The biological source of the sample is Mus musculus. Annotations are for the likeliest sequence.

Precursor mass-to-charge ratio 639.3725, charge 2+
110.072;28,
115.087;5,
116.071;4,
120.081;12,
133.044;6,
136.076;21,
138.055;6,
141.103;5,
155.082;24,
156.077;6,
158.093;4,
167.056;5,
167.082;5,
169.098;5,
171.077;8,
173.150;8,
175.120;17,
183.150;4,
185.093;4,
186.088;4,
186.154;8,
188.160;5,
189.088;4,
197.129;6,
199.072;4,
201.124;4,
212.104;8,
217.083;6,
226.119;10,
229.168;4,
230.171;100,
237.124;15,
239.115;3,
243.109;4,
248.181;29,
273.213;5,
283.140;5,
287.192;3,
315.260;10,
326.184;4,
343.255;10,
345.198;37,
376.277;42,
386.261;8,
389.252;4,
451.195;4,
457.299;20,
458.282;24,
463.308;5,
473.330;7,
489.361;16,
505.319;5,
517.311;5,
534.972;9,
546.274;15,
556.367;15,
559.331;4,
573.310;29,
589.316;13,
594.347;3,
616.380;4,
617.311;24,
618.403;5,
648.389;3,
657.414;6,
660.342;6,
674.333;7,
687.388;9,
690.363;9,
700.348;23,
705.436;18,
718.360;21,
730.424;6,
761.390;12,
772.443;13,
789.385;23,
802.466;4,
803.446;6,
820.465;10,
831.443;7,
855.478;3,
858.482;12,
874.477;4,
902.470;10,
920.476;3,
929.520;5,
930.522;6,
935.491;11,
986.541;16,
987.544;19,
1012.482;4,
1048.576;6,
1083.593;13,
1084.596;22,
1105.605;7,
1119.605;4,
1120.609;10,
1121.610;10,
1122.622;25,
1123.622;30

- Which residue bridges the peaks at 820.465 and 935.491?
  gap=115.026; residue=asparagine (N) with deamidation; residue mass=115.027

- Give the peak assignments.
  y1 376.277
y2 489.361
y3 618.403
y4 705.436
y5 820.465
y6 935.491
b1 343.255
b2 458.282
b3 573.310
b4 660.342
b5 789.385
b6 902.470
a1 315.260
a5 761.390
a6 874.477
tag ion 230.171

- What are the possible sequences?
  [TMT6plex]-LN[Deamidated]N[Deamidated]SQ[Deamidated]IK[TMT6plex]
Confidence in the match: 0.99
Other possibilities: n/a

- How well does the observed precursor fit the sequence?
  Since the calculated m/z is 639.3713, the error works out to +1.9 ppm.

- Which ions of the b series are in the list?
  b1, b2, b3, b4, b5 and b6.

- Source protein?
  Lysosome-associated membrane glycoprotein 2 (Lamp2, P17047), residues 279 to 285.

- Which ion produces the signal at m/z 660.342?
  m/z 660.342 = b4; the first 4 residues (LNNS), charge 1+.